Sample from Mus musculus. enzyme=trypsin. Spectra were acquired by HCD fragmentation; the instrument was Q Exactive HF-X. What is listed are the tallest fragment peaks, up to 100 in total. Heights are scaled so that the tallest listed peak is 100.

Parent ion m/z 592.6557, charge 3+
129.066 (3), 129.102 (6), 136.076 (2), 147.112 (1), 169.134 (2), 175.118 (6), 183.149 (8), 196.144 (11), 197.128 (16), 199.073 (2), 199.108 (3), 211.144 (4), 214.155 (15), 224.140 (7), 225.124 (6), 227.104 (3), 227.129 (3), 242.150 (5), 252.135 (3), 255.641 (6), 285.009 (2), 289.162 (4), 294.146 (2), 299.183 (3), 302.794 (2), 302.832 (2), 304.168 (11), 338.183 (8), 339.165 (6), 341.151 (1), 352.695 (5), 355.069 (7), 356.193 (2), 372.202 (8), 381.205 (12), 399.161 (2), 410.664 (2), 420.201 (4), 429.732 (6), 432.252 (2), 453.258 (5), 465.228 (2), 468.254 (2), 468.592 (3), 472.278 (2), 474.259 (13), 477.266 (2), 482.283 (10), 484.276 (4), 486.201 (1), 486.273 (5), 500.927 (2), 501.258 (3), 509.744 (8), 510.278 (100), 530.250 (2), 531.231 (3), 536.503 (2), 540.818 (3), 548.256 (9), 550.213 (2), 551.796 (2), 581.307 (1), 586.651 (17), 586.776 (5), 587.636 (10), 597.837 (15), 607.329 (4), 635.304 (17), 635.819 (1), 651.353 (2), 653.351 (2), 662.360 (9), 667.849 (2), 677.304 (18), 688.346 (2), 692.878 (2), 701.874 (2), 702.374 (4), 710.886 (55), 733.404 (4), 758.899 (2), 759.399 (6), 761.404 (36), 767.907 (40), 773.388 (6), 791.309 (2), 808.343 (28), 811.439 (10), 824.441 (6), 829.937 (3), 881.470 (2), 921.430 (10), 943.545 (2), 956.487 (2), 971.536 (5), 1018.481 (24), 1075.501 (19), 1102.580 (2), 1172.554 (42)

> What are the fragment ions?
175.118 = y1 +R; 432.252 = y4 +GLS; 811.439 = y9; 484.276 = y10++ +R; 540.818 = y11++ +I; 597.837 = y12++ +N; 662.360 = y13++ +E; 710.886 = y14++ +P; 767.907 = y15++ +N; 824.441 = y16++ +L; 242.150 = b2 +QL; 356.193 = b3 +N; 486.273 = y5-NH3; 653.351 = y13-H2O++; 701.874 = y14-H2O++; 702.374 = y14-NH3++; 758.899 = y15-H2O++; 759.399 = y15-NH3++; 224.140 = b2-H2O; 225.124 = b2-NH3; 338.183 = b3-H2O; 339.165 = b3-NH3; 474.259 = b8-H2O++; 214.155 = a2; 586.651 = p-H2O+++

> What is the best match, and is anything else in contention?
QLNPENIRPGGPAGLSR (confidence 0.99)

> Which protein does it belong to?
ATP-dependent RNA helicase DHX30 (Dhx30, Q99PU8), residues 190 to 206 (not unique: other genes encoding it, 1).

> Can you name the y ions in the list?
y1, y4, y9, y10, y11, y12, y13, y14, y15 and y16.